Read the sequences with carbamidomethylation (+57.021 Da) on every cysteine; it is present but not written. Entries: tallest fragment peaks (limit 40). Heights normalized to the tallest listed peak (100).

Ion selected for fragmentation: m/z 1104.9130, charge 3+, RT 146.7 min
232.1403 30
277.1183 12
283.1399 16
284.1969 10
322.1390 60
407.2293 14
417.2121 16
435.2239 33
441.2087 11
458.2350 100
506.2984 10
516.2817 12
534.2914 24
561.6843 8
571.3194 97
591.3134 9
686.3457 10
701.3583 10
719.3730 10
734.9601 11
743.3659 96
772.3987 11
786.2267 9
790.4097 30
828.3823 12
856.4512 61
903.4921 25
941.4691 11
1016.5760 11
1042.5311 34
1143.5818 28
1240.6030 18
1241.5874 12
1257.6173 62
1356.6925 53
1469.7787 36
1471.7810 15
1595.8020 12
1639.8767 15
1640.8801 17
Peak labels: 232.1403 (y2+ +GR) | 458.2350 (y4+ +PE) | 571.3194 (y5+ +L) | 686.3457 (y6+ +D) | 743.3659 (y7+ +G) | 856.4512 (y8+ +I) | 1042.5311 (y9+ +W) | 1143.5818 (y10+ +T) | 1257.6173 (y11+ +N) | 1356.6925 (y12+ +V) | 1469.7787 (y13+ +L) | 1639.8767 (y15+ +GL) | 322.1390 (b3+ +SAY) | 435.2239 (b4+ +L) | 534.2914 (b5+ +V) | 591.3134 (b6+ +G) | 719.3730 (b7+ +Q) | 790.4097 (b8+ +A) | 903.4921 (b9+ +I) | 1016.5760 (b10+ +L) | 441.2087 (y4-NH3+) | 1240.6030 (y11-NH3+) | 417.2121 (b4-H2O+) | 516.2817 (b5-H2O+) | 701.3583 (b7-H2O+) | 772.3987 (b8-H2O+) | 407.2293 (a4+) | 506.2984 (a5+) | 283.1399 (int(PGQ)) | 284.1969 (int(ILG)) | 1640.8801 (y15+ isotope)
Best candidate: SAYLVGQAILGSSSGPGQGLLVNTWIGDLPEGR (very high, 99%)
Mods: none | Theoretical neutral mass: 3311.7150 Da | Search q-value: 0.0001 | Taxon: Sparus aurata | Order not shown by the fragments: S1-Y3, G11-Q18, G19-L20, P30-E31, G32-R33

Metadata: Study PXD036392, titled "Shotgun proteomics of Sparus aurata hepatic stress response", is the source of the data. The sample originates from Sparus aurata. Sample conditions: material: liver; trial: net handling; time: 45 days. Proteins were digested with trypsin. Acquired on Q Exactive.